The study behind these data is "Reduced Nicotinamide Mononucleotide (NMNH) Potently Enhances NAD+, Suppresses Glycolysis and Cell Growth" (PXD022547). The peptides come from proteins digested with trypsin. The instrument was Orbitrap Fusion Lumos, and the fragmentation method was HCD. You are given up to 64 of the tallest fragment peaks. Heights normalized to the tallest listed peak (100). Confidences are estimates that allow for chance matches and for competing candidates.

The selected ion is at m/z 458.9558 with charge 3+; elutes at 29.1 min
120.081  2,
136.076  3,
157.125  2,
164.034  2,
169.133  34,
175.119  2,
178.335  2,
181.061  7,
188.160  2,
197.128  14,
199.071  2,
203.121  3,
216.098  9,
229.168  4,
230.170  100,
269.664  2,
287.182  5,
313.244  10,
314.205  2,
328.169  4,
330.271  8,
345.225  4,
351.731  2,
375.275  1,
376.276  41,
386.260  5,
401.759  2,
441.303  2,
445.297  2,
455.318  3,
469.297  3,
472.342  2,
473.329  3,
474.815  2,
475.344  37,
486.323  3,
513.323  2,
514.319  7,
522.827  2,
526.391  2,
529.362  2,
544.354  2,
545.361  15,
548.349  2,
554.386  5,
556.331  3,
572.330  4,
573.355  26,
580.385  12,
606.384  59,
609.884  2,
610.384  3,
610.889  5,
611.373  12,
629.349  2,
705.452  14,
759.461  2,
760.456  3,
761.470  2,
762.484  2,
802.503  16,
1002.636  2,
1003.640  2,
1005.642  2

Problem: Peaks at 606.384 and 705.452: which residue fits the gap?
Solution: They sit 99.068 apart, and that matches valine (V) (residue mass 99.068).

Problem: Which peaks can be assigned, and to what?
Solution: 230.170 = cleaved tag; 606.384 = y(3)+; 376.276 = y(1)+; 475.344 = y(2)+; 169.133 = int PV-CO; 573.355 = b(3)+; 802.503 = y(5)+; 545.361 = a(3)+; 705.452 = y(4)+; 197.128 = int PV; 580.385 = y(6)++; 216.098 = b(2)+; 287.182 = b(3)++; 554.386 = int K[TMT6plex]PV; 328.169 = int PVM; 486.323 = int QK[TMT6plex]; 455.318 = int K[TMT6plex]P; 556.331 = b(3)-NH3+; 199.071 = b(2)-NH3+; 401.759 = y(5)++

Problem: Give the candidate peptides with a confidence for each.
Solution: SQK[TMT6plex]PVMVK[TMT6plex] [0.99]